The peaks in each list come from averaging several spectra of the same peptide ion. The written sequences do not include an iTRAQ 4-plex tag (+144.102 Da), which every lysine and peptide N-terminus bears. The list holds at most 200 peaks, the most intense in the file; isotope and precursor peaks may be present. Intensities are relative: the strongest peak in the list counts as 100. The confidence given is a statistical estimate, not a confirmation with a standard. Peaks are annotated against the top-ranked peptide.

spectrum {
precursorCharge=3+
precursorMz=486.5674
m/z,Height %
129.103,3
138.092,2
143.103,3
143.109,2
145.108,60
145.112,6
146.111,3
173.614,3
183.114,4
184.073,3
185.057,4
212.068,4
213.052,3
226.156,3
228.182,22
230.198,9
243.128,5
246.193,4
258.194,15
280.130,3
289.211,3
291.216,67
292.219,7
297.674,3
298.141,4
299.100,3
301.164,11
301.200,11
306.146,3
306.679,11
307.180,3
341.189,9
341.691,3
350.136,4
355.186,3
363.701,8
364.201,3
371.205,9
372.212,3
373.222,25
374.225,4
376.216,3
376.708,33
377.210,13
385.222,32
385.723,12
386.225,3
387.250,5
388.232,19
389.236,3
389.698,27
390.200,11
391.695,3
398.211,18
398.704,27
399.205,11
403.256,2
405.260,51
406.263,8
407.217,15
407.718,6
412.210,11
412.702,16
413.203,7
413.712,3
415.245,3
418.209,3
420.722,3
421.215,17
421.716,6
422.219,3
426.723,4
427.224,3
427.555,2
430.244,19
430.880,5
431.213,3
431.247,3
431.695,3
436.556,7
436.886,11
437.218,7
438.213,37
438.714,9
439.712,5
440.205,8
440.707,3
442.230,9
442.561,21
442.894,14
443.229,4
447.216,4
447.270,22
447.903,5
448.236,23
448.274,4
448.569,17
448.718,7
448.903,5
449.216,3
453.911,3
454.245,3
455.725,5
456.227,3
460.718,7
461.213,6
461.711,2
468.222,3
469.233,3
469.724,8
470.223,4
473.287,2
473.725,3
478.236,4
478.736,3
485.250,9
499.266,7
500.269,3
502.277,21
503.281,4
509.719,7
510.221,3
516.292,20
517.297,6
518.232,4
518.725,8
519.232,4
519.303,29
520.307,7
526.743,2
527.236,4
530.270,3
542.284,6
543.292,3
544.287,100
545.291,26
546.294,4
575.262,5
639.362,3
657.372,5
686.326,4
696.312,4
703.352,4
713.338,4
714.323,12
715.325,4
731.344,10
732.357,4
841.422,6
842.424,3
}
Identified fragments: 291.216 y1 +K, 405.260 y2 +N, 519.303 y3 +N, 258.194 b1 +I, 373.222 b2 +D, 430.244 b3 +G, 544.287 b4 +N, 657.372 b5 +I, 387.250 y2-H2O, 388.232 y2-NH3, 502.277 y3-NH3, 703.352 y5-H3PO4, 639.362 b5-H2O, 841.422 b7-H3PO4, 230.198 a1, 516.292 a4, 453.911 precursor-H3PO4(3+), 145.108 cleaved tag, 146.111 cleaved tag+i, 292.219 y1+i, 374.225 b2+i, 389.236 y2-NH3+i, 406.263 y2+i, 431.247 b3+i, 454.245 precursor-H3PO4(3+)+i, 503.281 y3-NH3+i, 517.297 a4+i, 520.307 y3+i, 545.291 b4+i, 546.294 b4+2i, 842.424 b7-H3PO4+i
Peptide: IDGNIS(ph)DNNK (confident, 99%)
Modifications: phosphorylation on S6 | Calculated mass: 1456.6803 Da | Share of listed intensity explained: 38% | Bonds covered: 8 of 9

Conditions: The biological material was derived from Plasmodium falciparum. The fragments were produced by HCD.